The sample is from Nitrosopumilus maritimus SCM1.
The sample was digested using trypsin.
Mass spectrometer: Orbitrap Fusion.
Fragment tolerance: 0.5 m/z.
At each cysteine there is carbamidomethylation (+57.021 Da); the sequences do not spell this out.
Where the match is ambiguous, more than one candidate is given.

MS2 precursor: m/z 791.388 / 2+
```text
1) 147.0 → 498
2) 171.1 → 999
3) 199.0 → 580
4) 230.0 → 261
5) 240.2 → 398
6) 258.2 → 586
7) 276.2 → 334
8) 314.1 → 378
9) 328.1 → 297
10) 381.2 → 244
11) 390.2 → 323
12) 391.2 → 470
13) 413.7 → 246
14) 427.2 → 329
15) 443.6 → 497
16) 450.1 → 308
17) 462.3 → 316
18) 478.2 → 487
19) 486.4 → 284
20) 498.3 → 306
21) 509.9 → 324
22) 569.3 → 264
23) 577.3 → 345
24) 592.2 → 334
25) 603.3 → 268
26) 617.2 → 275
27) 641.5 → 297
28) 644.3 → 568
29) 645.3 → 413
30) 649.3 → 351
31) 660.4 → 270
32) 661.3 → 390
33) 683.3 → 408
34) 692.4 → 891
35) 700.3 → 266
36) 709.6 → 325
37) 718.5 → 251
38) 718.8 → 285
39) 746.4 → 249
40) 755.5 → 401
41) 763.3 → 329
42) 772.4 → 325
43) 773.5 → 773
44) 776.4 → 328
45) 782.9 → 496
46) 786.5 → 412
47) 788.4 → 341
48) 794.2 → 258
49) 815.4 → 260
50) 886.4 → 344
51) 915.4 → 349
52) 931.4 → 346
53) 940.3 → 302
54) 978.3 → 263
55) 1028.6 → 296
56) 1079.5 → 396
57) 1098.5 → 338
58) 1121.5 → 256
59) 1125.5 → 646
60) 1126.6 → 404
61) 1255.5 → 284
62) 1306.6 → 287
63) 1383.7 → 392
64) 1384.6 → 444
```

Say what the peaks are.
147.0 [y1] | 276.2 [y2] | 391.2 [y3] | 776.4 [y7] | 978.3 [y9] | 1125.5 [y10] | 1383.7 [y12] | 692.4 [y12²⁺] | 199.0 [b2] | 328.1 [b3] | 1306.6 [b12] | 718.5 [b13²⁺] | 171.1 [a2] | 1126.6 [y10 iso1]

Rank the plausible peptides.
VVEEFSDGISKDEK
Certainty: very strong, 99%
Competing matches: none

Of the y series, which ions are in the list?
y1, y2, y3, y7, y9, y10 and y12.

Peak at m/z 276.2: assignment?
Assignment for m/z 276.2: y2, i.e. the last 2 residues (EK), charge 1+.

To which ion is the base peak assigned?
The ion a2 accounts for m/z 171.1: the first 2 residues (VV), charge 1+, minus CO.

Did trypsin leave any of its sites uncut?
n = 1; after K11.